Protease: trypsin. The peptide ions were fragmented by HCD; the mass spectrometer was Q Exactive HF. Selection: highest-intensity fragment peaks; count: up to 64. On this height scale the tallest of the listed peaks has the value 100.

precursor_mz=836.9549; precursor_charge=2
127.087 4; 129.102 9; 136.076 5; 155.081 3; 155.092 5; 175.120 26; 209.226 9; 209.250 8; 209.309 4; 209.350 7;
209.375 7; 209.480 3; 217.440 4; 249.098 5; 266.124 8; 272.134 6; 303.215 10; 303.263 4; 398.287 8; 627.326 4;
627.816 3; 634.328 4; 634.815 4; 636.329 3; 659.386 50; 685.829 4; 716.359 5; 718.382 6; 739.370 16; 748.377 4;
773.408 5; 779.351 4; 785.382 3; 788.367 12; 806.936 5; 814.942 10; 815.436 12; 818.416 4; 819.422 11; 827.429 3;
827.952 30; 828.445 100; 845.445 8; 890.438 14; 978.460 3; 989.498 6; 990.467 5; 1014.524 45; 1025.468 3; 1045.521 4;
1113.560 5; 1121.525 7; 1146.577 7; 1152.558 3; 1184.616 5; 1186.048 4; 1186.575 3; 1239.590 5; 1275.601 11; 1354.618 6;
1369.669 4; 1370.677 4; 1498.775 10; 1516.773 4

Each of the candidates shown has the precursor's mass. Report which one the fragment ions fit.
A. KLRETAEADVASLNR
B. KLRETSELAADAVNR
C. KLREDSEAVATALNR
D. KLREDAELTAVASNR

Choice A, KLRETAEADVASLNR. Matches among the b and y ions: 13 for A, 7 for B, 7 for C and 7 for D.

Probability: 99%
Ions assigned:
175.120 → y1
659.386 → y6
845.445 → y8
1045.521 → y10
1146.577 → y11
1275.601 → y12
716.359 → y13^2
398.287 → b3
828.445 → b7
1014.524 → b9
1184.616 → b11
636.329 → b12^2
1498.775 → b14
272.134 → y2-NH3
827.429 → y8-H2O
627.326 → b12-H2O^2
627.816 → b12-NH3^2
827.952 → precursor-H2O^2